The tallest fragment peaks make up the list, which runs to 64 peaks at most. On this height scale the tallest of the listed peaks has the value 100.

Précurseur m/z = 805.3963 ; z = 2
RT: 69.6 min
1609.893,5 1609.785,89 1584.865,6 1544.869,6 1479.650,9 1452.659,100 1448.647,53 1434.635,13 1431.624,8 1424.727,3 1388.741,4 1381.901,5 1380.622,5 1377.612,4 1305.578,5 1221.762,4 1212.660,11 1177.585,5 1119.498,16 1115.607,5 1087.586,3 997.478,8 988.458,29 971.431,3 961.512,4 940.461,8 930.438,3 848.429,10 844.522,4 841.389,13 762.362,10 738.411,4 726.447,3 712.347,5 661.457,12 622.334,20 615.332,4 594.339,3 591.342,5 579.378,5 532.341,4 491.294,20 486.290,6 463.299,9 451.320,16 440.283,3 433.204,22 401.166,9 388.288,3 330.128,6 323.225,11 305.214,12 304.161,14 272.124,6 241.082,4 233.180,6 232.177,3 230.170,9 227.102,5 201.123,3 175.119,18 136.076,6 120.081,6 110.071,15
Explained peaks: y1 at 175.12; y2 at 304.16; y3 at 433.20; y6 at 762.36; y8 at 988.46; y9 at 1119.50; b1 at 491.29; b2 at 622.33; b4 at 848.43; b5 at 961.51; b7 at 1177.59; y8-NH3 at 971.43; a1 at 463.30; a2 at 594.34; prec at 1609.79; intact tag at 305.21
Top candidate: [+304.2071]-WMPEITDEER (confidence 99%)
PTMs: a TMTpro tag on the N-terminus
Chemical formula: C64[13C]7H109N15[15N]2O23S
Calculated monoisotopic mass: 1608.7778 Da
Intensity explained: 39%
Bond coverage: 7 of 9

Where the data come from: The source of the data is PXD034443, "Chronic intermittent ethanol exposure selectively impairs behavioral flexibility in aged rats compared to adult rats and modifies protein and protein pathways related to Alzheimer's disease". organism=Rattus norvegicus. The sample: material: hippocampus; time: aged (70 weeks old at start); tmt mix: ethanol gavage and water gavage rats; fraction: 19. Digestion was done with trypsin. Measured on Q Exactive HF.